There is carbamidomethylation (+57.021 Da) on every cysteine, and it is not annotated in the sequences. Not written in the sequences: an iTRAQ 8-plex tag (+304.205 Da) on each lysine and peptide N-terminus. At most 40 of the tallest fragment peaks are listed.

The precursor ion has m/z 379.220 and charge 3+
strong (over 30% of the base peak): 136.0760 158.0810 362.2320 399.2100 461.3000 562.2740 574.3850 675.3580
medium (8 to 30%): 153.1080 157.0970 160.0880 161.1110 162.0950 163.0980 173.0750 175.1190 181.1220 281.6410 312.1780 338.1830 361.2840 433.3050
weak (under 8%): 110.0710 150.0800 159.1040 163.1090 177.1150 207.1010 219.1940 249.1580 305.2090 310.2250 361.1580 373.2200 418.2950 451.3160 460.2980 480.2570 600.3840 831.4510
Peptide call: GVLSHYR
Posterior probability: 95%
Modified residues: only the fixed ones
Theoretical neutral mass: 1134.6452 Da
Share of listed intensity explained: 59%
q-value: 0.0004
Protein match: histone acetyltransferase (PTTT1_LOCUS10616, A0A8J9TGM4)
Precursor neutral mass: 1134.638 Da
Order not shown by the fragments: S4-H5
Identified fragments: 175.1190 (y1); 338.1830 (y2); 562.2740 (y4); 281.6410 (y4++); 675.3580 (y5); 362.2320 (b1); 461.3000 (b2); 574.3850 (b3); 433.3050 (a2); 373.2200 (precursor-H2O+++); 110.0710 (Imm-H); 136.0760 (Imm-Y)

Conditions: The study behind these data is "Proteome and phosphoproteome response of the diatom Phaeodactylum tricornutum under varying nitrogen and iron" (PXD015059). Organism: Phaeodactylum tricornutum. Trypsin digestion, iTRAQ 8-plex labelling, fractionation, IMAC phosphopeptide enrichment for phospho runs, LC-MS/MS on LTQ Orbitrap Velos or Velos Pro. Sample details: material: cells. The digest was prepared with trypsin. Data acquired on LTQ Orbitrap Velos.